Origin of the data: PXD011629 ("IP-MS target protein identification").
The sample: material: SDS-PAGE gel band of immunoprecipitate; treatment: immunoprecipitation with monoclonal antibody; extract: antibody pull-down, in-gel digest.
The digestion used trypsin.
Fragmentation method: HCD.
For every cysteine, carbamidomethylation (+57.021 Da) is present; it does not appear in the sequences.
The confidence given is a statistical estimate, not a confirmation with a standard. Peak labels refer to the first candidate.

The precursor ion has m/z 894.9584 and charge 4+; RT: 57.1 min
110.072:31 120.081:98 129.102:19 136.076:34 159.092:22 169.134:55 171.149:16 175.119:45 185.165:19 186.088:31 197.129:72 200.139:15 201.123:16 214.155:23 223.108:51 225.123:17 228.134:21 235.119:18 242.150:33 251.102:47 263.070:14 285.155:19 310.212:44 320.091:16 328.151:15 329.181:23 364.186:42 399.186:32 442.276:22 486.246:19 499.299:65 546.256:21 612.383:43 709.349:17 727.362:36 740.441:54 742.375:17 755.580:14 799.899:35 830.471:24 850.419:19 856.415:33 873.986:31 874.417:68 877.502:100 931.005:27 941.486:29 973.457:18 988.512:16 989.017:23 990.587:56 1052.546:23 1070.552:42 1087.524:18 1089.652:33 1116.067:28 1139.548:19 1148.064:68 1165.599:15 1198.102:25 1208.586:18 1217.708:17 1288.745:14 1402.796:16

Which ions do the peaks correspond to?
175.12 y1; 442.28 y4; 499.30 y5; 612.38 y6; 740.44 y7; 877.50 y8; 990.59 y9; 1089.65 y10; 1217.71 y11; 1288.75 y12; 1402.80 y13; 830.47 y16^2; 873.99 y17^2; 931.01 y18^2; 988.51 y19^2; 1148.06 y22^2; 242.15 b2; 329.18 b3; 727.36 b7; 1070.55 b10; 1116.07 y22-CH4SO^2; 1139.55 y22-NH3^2; 225.12 b2-NH3; 709.35 b7-H2O; 856.42 b8-H2O; 1052.55 b10-H2O; 214.16 a2; 169.13 int PV-CO; 186.09 int NA; 197.13 int PV; 200.14 int LN-CO; 201.12 int LS; 228.13 int LN; 263.07 int DM[Oxidation]; 310.21 int PVL; 320.09 int GDM[Oxidation]; 328.15 int PTE; 399.19 int PTEA; 546.26 int PTEAF; 110.07 H immonium; 120.08 F immonium; 989.02 y19^2 iso1

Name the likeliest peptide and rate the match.
QLSPTEAFPVLVGDM[Oxidation]DNSGSLNAQVIHQLGPGLR, high